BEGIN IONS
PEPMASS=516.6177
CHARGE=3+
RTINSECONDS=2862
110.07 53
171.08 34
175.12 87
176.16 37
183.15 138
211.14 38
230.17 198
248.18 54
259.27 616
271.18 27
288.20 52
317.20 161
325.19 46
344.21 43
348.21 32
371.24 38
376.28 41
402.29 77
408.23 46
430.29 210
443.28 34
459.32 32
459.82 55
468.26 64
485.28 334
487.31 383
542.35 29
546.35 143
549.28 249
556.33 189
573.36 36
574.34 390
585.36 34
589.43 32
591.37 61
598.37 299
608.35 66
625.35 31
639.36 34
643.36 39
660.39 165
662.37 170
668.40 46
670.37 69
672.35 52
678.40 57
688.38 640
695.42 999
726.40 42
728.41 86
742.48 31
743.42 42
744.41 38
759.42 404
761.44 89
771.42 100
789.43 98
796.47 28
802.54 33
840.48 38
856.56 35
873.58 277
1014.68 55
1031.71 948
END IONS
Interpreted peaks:
175.12 y1 +R
288.20 y2 +I
549.28 y4 +NM(+15.99)
662.37 y5 +I
759.42 y6 +P
317.20 b1 +(+229.16)-S
430.29 b2 +L
487.31 b3 +G
574.34 b4 +S
688.38 b5 +N
789.43 b6 +T
271.18 y2-NH3
371.24 y3-CH4SO
485.28 y4-CH4SO
598.37 y5-CH4SO
695.42 y6-CH4SO
796.47 y7-CH4SO
556.33 b4-H2O
670.37 b5-H2O
771.42 b6-H2O
402.29 a2
459.32 a3
546.35 a4
660.39 a5
761.44 a6
325.19 int. PIN
230.17 intact tag
Match: (+229.16)-SLGSNTPINM(+15.99)IR
Conf.: secure, 99%
Modifications: a TMT 6/10/11-plex tag on the N-terminus and oxidation on M10
Chemical formula: C62[13C]4H115N18[15N]O21S
Calculated mass: 1546.8340 Da
Precursor mass error: -1.8 ppm
Matched intensity: 62%
Backbone bonds with an ion: 10 of 11
From protein: Small ribosomal subunit protein uS5 (rpsE, P21467)
Protein's organism: Bacillus subtilis
Observed mass: 1546.831 Da

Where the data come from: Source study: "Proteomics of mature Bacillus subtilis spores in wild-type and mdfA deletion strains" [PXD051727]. Taxon: Bacillus subtilis PY79. Recorded for this sample: strain: PY79; material: mature spores; extract: high pH reversed-phase peptide fraction; fraction: 6. Enzyme used for proteolysis: trypsin. Recorded on Orbitrap Fusion.